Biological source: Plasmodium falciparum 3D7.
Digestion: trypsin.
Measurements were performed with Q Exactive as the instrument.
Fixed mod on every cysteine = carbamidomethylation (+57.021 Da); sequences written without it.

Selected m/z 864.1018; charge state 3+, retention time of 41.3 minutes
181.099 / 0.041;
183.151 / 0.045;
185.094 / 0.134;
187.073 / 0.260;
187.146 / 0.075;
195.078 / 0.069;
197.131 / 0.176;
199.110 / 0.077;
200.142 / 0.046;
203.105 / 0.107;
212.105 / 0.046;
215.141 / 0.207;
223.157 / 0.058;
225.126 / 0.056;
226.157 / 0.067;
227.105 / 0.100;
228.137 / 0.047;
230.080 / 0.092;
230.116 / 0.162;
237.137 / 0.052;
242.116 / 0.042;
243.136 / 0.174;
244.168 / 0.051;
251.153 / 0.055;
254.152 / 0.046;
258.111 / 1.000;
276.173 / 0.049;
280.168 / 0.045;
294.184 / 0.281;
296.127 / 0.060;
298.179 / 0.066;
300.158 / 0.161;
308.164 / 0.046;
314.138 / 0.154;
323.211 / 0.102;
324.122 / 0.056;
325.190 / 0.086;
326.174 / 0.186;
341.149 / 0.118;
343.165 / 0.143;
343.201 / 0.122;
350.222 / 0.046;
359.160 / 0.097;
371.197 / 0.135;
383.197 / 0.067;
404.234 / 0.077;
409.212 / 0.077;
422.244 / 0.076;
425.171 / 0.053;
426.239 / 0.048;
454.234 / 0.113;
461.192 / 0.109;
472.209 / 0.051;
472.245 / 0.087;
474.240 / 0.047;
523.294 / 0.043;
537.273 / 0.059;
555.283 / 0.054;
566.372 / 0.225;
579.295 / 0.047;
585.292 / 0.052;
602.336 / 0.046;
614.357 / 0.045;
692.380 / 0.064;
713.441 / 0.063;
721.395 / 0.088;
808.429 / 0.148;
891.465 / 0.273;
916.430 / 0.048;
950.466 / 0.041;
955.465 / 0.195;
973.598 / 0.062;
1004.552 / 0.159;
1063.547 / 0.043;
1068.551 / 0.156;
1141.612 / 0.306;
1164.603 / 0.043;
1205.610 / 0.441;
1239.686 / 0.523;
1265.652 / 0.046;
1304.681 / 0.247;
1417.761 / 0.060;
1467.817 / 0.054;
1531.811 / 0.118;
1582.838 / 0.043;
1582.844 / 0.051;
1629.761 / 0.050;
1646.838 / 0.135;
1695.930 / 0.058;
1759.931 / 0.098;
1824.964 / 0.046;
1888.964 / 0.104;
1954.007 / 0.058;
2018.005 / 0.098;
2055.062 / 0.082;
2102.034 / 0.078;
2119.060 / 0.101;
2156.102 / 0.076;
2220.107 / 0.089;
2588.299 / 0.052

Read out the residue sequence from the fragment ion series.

A neutral mass of 2589.284 Da follows from the precursor at m/z 864.1018 with charge 3+.

We read the y series from the C-terminus, starting from water plus a proton (19.018):
y2 294.184: +275.166 = maybe F + K; order not shown
y3 422.244: +128.060 = Q
y4 523.294: +101.050 = T
y6 721.395: +198.101 = maybe P + T; order not shown
y7 808.429: +87.034 = S
y8 955.465: +147.036 = M(+15.99)
y9 1068.551: +113.086 = L/I
y10 1205.610: +137.059 = H
y11 1304.681: +99.071 = V
y12 1417.761: +113.080 = L/I
y13 1531.811: +114.050 = N
y14 1646.838: +115.027 = D
y15 1759.931: +113.093 = L/I
y16 1888.964: +129.033 = E
y17 2018.005: +129.041 = E
y18 2119.060: +101.055 = T
y19 2220.107: +101.047 = T
MH+ - last y ion: 370.18 = residues not identified by this step

b series, read from the N-terminus, starting from a proton (1.007):
b? 258.111: +257.104 = maybe A + W, or E + Q; order not shown
b? 371.197: +113.086 = L/I
b? 472.245: +101.048 = T

These singly charged ions give only part of the sequence: [gap 257.104]LTTEELDNLVHLM[Oxidation]S[gap 198.101]TQ[gap 275.166]. L stands for leucine or isoleucine, which have the same mass.

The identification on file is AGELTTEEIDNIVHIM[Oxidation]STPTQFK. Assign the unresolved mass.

Gap 257.104 -> AGE (257.101)
Gap 198.101 -> TP (198.100)
Gap 275.166 -> FK (275.163)
Peptide mass: 2589.263 Da (calculated).

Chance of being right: 90%
Peak annotations: 294.18: y2, 422.24: y3, 523.29: y4, 721.40: y6, 808.43: y7, 955.47: y8, 1068.55: y9, 1205.61: y10, 1304.68: y11, 1417.76: y12, 1531.81: y13, 1646.84: y14, 1759.93: y15, 1888.96: y16, 2018.01: y17, 2119.06: y18, 2220.11: y19, 258.11: b3, 371.20: b4, 472.25: b5, 276.17: y2-H2O, 404.23: y3-H2O, 602.34: y5-H2O, 891.47: y8-CH4SO, 1004.55: y9-CH4SO, 1141.61: y10-CH4SO, 1467.82: y13-CH4SO, 1582.84: y14-CH4SO, 1695.93: y15-CH4SO, 1824.96: y16-CH4SO, 1954.01: y17-CH4SO, 2055.06: y18-CH4SO, 2102.03: y18-NH3, 2156.10: y19-CH4SO, 454.23: b5-H2O, 555.28: b6-H2O, 230.12: a3, 343.20: a4, 300.16: int GEL, 343.17: int IDN, 350.22: int IVH, 461.19: int TTEE, 472.21: int EIDN, 474.24: int PTQF